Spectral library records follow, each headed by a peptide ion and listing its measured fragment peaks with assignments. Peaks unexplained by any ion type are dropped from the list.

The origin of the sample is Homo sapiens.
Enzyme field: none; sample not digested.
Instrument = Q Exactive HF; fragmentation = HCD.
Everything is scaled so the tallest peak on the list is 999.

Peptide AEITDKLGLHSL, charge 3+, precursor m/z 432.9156
102.056 356 Imm-E
110.073 292 Imm-H
132.103 67 y1
173.094 999 a2
187.146 148 int. IT-CO
197.131 93 int. IT-H2O
201.089 524 b2
201.125 81 y2-H2O
215.141 260 int. IT
217.084 70 int. TD
219.136 257 y2
225.100 52 int. HS
243.136 35 int. EI
244.131 82 int. DK
308.175 65 int. GLH
338.186 106 y3-H2O
345.180 52 int. TDK
356.196 198 y3
384.246 68 y7++
395.207 40 int. GLHS
421.261 36 int. LGLH
441.760 71 y8++
458.265 47 int. ITDK
469.282 41 y4
483.279 138 y9-H2O++
492.285 279 y9++
508.294 87 y5-H2O
526.303 160 y5
539.822 66 y10-H2O++
548.828 126 y10++
549.322 49 y10++ iso1
604.345 50 y11-H2O++
621.377 47 y6-H2O
639.388 125 y6
767.487 62 y7
882.513 103 y8
983.562 124 y9
Match confidence: almost certain

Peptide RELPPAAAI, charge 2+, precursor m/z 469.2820
70.066 306 Imm-P
84.046 53 Imm-E-H2O
86.098 999 Imm-L/I
102.056 58 Imm-E
115.088 42 int. AA-CO
132.103 561 y1
143.083 79 int. AA
203.141 344 y2
248.650 276 b4++
286.154 24 b2
297.177 232 b5++
311.173 25 int. PAAA
332.695 159 b6++
368.215 83 b7++
371.244 28 a3
399.238 106 b3
496.291 69 b4
636.389 105 a6
664.384 481 b6
707.427 175 a7
735.421 437 b7
778.463 130 a8
806.460 157 b8
Match confidence: almost certain

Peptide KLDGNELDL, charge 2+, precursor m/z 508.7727
84.046 72 Imm-E-H2O
84.082 124 Imm-K-NH3
86.098 999 Imm-L/I
88.041 52 Imm-D
102.056 139 Imm-E
132.103 446 y1
215.141 35 int. EL-CO
229.121 153 y2-H2O
242.189 21 b2
243.137 47 int. EL
247.131 225 y2
357.216 38 b3
416.145 35 int. DGNE
511.255 34 b5-NH3
528.283 19 b5
629.331 20 a6
640.297 48 b6-NH3
657.327 144 b6
753.388 20 b7-NH3
885.438 89 b8
Match confidence: almost certain

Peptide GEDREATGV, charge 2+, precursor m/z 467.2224
72.082 999 Imm-V
74.061 369 Imm-T
84.046 218 Imm-E-H2O
102.056 325 Imm-E
118.088 713 y1
157.099 235 y2-H2O
159.078 607 a2
175.110 956 y2
187.073 334 b2
276.158 119 y3
458.205 111 b4
630.290 155 a6
658.286 165 b6
741.322 174 b7-H2O
759.335 260 b7
816.354 137 b8
Match confidence: almost certain